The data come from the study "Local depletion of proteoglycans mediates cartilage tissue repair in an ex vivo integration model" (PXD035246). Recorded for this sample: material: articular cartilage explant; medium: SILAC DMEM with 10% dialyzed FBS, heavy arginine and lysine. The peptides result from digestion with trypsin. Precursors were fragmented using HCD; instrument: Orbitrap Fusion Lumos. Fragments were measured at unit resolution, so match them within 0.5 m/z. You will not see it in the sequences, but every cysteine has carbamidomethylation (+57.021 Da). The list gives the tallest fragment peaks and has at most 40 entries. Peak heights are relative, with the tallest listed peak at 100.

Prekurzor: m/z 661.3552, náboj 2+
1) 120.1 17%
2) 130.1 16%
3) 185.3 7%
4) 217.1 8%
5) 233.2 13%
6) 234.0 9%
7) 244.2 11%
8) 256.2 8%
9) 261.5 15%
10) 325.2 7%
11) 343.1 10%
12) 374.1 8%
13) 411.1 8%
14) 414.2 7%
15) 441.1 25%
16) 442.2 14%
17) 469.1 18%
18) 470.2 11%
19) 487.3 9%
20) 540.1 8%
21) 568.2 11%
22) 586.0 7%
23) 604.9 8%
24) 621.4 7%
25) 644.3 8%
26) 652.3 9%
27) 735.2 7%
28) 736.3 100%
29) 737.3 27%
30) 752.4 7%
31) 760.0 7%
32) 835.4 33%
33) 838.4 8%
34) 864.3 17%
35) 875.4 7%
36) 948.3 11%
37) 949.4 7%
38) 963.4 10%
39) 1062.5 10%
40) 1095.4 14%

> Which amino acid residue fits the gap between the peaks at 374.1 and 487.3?
For a gap of 113.2, the match is leucine or isoleucine (L/I), with residue mass 113.1.

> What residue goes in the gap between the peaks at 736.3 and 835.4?
The step is 99.1; valine (V) has residue mass 99.1 and matches it.

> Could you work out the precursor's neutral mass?
Result 1320.696 Da; calc: (m/z − 1.00728) × 2.

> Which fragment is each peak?
| m/z | ion |
|---|---|
| 120.1 | immonium F |
| 374.1 | b3+ |
| 411.1 | y3+ |
| 469.1 | b4-H2O+ |
| 487.3 | b4+ |
| 540.1 | y4+ |
| 568.2 | b5-H2O+ |
| 621.4 | y5-H2O+ |
| 652.3 | precursor-H2O++ |
| 736.3 | y6+ |
| 737.3 | y6+ isotope |
| 835.4 | y7+ |
| 948.3 | y8+ |
| 949.4 | y8+ isotope |
| 1095.4 | y9+ |

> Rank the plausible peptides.
EPFIVPVEPER[Label:13C(6)15N(4)] (99%)